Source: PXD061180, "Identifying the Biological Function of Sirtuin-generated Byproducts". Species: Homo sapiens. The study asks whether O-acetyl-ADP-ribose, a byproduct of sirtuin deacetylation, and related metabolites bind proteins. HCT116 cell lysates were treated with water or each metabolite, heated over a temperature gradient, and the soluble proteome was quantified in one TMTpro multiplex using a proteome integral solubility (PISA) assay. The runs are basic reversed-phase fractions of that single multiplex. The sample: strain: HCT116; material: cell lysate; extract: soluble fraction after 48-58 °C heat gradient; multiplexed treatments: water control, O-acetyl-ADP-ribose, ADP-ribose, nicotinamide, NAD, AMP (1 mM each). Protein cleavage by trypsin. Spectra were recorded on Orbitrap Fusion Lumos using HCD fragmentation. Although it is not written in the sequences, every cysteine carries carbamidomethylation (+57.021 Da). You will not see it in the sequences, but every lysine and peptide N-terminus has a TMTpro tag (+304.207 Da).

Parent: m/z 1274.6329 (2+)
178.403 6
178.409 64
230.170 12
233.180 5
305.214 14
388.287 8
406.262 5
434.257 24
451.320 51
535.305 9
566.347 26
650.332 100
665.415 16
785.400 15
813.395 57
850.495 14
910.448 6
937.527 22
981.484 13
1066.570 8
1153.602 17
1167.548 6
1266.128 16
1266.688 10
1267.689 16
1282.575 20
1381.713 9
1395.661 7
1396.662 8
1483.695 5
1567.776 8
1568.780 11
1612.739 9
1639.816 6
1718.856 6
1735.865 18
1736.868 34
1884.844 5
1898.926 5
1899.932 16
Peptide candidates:
1. ETDYPAGEDLSESGQVDK	99%
Modifications: only the fixed ones
Monoisotopic mass: 2547.2474 Da
Cleavages seen: 15 of 17
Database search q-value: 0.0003
Protein: C-Jun-amino-terminal kinase-interacting protein 4 (SPAG9, O60271)
Residues: 803-820
Organism: Homo sapiens
Measured neutral mass: 2547.251 Da
Order not fixed by the main ion series: G7-E8, G14-Q15
Explained peaks: 650.332 b3, 813.395 b4, 451.320 y1, 1736.868 y14 isotope, 566.347 y2, 434.257 b1, 937.527 y6, 1282.575 b9, 1735.865 y14, 1153.602 y8, 665.415 y3, 1266.128 precursor-NH3++, 1267.689 y9 isotope, 785.400 a4, 850.495 y5, 305.214 tag ion, 981.484 b6, 1568.780 y12 isotope, 1266.688 y9, 1381.713 y10, 535.305 b2, 1396.662 b10 isotope, 1567.776 y12, 1066.570 y7, 1395.661 b10, 1167.548 b8, 910.448 b5, 406.262 a1, 1898.926 y15